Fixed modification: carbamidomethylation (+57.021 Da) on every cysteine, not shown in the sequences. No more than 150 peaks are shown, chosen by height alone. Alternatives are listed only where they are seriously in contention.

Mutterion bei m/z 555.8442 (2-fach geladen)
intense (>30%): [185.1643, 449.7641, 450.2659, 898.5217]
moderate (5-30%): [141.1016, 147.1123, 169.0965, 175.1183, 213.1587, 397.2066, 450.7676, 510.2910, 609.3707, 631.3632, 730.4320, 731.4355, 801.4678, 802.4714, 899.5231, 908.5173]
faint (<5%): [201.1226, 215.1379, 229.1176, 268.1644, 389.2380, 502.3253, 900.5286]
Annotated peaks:
mz,ion
147.11,y1
389.24,y3
502.33,y4
631.36,y5
730.43,y6
801.47,y7
898.52,y8
449.76,y8(2+)
213.16,b2
185.16,a2
141.10,internal-PA-28
169.10,internal-PA
201.12,internal-VE-28
229.12,internal-VE
268.16,internal-PAV
397.21,internal-PAVE
510.29,internal-PAVEI
450.27,y8(2+) isotope
450.77,y8(2+) 2nd isotope
731.44,y6 isotope
802.47,y7 isotope
899.52,y8 isotope
900.53,y8 2nd isotope
Sequences that fit:
  VLPAVEILEK (confidence 99%)
Modifications: none | Error: +3.8 ppm | Share of listed intensity explained: 94% | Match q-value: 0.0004

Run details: enzyme=trypsin. Which instrument? Q Exactive HF.